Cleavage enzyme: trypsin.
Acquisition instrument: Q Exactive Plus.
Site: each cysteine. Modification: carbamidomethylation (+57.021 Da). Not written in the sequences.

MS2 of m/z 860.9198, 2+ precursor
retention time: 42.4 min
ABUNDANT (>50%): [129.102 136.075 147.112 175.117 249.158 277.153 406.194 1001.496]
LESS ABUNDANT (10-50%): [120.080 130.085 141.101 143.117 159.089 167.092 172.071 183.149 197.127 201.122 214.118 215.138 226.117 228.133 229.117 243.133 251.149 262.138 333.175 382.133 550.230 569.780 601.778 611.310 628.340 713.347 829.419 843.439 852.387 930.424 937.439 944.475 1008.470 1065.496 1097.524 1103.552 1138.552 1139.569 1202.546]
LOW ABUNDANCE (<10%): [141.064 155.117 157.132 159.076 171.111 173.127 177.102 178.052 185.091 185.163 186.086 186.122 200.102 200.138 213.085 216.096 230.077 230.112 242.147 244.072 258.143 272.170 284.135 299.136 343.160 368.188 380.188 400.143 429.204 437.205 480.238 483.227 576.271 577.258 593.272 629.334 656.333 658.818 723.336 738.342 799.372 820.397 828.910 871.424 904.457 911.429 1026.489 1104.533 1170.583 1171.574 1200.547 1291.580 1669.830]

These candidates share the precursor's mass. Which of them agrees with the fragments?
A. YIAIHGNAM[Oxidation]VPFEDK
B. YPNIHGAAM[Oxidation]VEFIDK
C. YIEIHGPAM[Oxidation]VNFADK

Answer: C
b and y ion matches: 3 for A, 2 for B and 12 for C.

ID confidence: confident, 99%
Ion assignments:
147.112	y1+ +K
262.138	y2+ +D
333.175	y3+ +A
480.238	y4+ +F
911.429	y8+
1008.470	y9+ +P
1065.496	y10+ +G
1202.546	y11+ +H
601.778	y11++
277.153	b2+ +YI
406.194	b3+ +E
656.333	b5+ +IH
713.347	b6+ +G
129.102	y1-H2O+
130.085	y1-NH3+
576.271	y5-H2O+
577.258	y5-NH3+
944.475	y9-CH4SO+
1001.496	y10-CH4SO+
1138.552	y11-CH4SO+
569.780	y11-CH4SO++
593.272	y11-NH3++
249.158	a2+
628.340	a5+
852.387	precursor-NH3++
226.117	internal-GPA
380.188	internal-EIH
120.080	immonium F
136.075	immonium Y